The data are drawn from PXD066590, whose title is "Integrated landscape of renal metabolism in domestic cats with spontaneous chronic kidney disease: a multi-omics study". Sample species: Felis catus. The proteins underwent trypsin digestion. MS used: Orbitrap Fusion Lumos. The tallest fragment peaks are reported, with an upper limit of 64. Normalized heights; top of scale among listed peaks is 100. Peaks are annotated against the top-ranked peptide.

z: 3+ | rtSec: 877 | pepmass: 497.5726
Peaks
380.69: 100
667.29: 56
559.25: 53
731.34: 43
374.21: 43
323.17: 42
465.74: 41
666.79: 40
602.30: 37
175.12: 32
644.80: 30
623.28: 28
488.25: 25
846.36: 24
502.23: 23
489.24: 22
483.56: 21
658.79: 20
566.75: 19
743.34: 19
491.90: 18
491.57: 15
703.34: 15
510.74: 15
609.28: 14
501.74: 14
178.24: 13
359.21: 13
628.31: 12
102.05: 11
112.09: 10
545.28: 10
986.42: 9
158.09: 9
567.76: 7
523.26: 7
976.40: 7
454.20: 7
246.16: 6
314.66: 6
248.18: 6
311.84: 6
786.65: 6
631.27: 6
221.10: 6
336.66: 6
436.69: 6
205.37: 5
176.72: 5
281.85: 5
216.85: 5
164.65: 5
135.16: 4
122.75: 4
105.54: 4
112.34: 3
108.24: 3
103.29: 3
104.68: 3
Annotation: imm(E) (102.05), imm(R-NH3) (112.09), y1-NH3 (158.09), y1 (175.12), y2 (246.16), y5-NH3^2 (314.66), y5^2 (323.17), b1 (359.21), y3 (374.21), y6^2 (380.69), y7-NH3^2 (436.69), b2 (488.25), y4 (489.24), p-H2O^3 (491.57), p-NH3^3 (491.90), b7^2 (501.74), y9^2 (502.23), b3 (545.28), b8^2 (559.25), y10^2 (566.75), b4 (602.30), b9^2 (623.28), y5-NH3 (628.31), a5 (703.34), b5 (731.34), y6-NH3 (743.34), b6 (846.36), y9-NH3 (986.42)
Rank 1: (tmt)-EEGGEDRDQAR
Probability correct: 99%
Precursor mass error: -0.0 ppm
Intensity explained: 65%
Backbone bonds with an ion: 10 of 10
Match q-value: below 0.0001
Protein: Annexin (ANXA6, A0ABI7Y8N5)
Residues: 577-587
Species: Felis catus
Observed mass: 1489.696 Da